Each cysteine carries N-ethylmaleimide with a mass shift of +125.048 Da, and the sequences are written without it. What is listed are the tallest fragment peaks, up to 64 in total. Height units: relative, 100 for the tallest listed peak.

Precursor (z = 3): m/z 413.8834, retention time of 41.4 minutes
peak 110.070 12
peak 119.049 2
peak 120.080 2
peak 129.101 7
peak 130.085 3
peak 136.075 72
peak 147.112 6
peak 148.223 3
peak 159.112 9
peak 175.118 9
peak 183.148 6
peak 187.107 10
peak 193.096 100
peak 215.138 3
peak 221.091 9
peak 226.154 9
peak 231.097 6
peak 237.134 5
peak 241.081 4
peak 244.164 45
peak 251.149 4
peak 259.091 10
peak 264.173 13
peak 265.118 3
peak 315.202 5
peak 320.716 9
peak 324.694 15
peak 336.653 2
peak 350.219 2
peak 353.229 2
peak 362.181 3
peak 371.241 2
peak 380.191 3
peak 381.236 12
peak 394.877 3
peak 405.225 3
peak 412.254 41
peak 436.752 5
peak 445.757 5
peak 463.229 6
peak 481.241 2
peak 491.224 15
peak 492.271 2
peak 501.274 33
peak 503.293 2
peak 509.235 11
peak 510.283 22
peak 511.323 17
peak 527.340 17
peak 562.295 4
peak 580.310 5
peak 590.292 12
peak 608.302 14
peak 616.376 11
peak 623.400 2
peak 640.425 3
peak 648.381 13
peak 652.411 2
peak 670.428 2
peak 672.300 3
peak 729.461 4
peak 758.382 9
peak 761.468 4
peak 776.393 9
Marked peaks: 147.112 y1 +K, 244.164 y2 +P, 315.202 y3 +A, 412.254 y4 +P, 511.323 y5 +V, 648.381 y6 +H, 324.694 y6++, 761.468 y7 +I, 381.236 y7++, 445.757 y8++ +E, 510.283 y9++ +E, 394.877 y10+++ +Y, 221.091 b2 +GY, 129.101 y1-H2O, 130.085 y1-NH3, 226.154 y2-H2O, 436.752 y8-H2O++, 501.274 y9-H2O++, 193.096 a2, 231.097 int. EE-CO, 237.134 int. HV, 241.081 int. EE-H2O, 251.149 int. IH, 259.091 int. EE, 350.219 int. IHV, 362.181 int. EIH-H2O, 380.191 int. EIH, 405.225 int. HVPA, 509.235 int. EEIH, 110.070 imm(H), 136.075 imm(Y)
Leading candidate: GYEEIHVPAPK - 99%
PTMs: none
Chemical formula: C57H86N14O17
Monoisotopic mass: 1238.6295 Da
Precursor error: -0.9 ppm
Intensity explained: 71%
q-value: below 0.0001
Order taken from the database: none

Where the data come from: The study covers Yarrowia lipolytica and Rhodotorula toruloides. Experimental condition: strain: IFO0880; material: cells; method: label-free data-dependent acquisition, Orbitrap Fusion Lumos. Protein cleavage by trypsin. Peptides were fragmented with HCD.